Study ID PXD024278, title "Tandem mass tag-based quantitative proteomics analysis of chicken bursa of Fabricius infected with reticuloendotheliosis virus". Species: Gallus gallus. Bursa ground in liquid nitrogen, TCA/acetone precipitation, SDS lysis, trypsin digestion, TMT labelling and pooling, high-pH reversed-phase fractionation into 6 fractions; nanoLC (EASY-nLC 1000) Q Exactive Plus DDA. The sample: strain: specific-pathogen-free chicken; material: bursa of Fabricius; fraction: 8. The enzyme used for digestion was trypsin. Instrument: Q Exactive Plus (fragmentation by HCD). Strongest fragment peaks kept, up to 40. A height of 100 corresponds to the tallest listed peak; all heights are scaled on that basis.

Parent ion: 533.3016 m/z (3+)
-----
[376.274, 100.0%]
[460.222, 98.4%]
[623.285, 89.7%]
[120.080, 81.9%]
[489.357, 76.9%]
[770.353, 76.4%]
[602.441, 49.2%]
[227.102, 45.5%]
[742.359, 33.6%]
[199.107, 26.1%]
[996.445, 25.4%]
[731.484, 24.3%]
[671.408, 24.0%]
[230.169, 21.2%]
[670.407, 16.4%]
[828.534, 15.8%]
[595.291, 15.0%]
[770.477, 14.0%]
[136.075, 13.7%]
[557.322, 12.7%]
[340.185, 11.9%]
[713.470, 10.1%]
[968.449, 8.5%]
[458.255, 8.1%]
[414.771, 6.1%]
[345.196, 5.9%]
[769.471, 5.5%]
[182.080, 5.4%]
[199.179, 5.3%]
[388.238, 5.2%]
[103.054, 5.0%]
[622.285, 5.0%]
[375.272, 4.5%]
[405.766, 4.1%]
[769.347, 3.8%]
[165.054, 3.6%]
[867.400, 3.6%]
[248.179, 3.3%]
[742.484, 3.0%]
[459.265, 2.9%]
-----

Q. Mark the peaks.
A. 120.080 Imm-F | 136.075 Imm-Y | 199.107 internal PE-CO | 227.102 internal PE | 230.169 intact tag | 340.185 internal PEL | 345.196 b1 | 376.274 y1 | 405.766 y5-H2O²⁺ | 414.771 y5²⁺ | 460.222 b2 | 489.357 y2 | 595.291 a3 | 602.441 y3 | 623.285 b3 | 713.470 y4-H2O | 731.484 y4 | 742.359 a4 | 770.353 b4 | 828.534 y5 | 867.400 b5 | 968.449 a6 | 996.445 b6

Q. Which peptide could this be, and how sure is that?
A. (+229.16)-DDYFPELIK(+229.16) [0.99]

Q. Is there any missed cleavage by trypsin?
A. Zero.